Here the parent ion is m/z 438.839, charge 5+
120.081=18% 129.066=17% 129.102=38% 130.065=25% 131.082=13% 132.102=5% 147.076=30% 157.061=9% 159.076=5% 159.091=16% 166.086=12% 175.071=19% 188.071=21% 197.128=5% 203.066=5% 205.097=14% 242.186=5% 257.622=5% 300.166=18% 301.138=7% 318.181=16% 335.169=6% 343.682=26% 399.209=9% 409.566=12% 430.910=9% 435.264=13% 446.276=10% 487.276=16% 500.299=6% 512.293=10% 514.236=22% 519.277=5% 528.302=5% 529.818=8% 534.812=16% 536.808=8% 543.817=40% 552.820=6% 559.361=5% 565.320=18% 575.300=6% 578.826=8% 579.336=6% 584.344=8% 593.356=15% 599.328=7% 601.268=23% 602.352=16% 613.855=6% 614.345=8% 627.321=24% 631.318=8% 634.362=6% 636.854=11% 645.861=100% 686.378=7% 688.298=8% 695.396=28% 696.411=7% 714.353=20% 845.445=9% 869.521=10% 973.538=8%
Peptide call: SSDNRQIVSGSRDKTIKLW (0.99)
Modified residues: none
Calculated mass: 2189.1553 Da
Intensity explained: 40%
Bond coverage: 10 of 18
Protein: Small ribosomal subunit protein RACK1 (RACK1, P63244)
Residues: 114-132
Peak annotations: y(1) +W at 205.097, y(2) +L at 318.181, y(3) +K at 446.276, y(4) +I at 559.361, y(10)(2+) at 602.352, y(11)(2+) +S at 645.861, y(11)(3+) at 430.910, y(12)(2+) +V at 695.396, y(16)(3+) at 634.362, b(2) +SS at 175.071, b(6) at 688.298, y(9)-17(2+) at 565.320, y(11)-18(2+) at 636.854, b(2)-18 at 157.061, a(2) at 147.076, int(NRQ) at 399.209, int(NRQI) at 512.293, int(DNRQ) at 514.236, W immonium at 159.091

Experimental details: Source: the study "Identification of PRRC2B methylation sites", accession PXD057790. This one is from Homo sapiens. Recorded for this sample: strain: HEK 293T; extract: chymotrypsin digest. Digested with chymotrypsin. Acquisition: HCD on Q Exactive.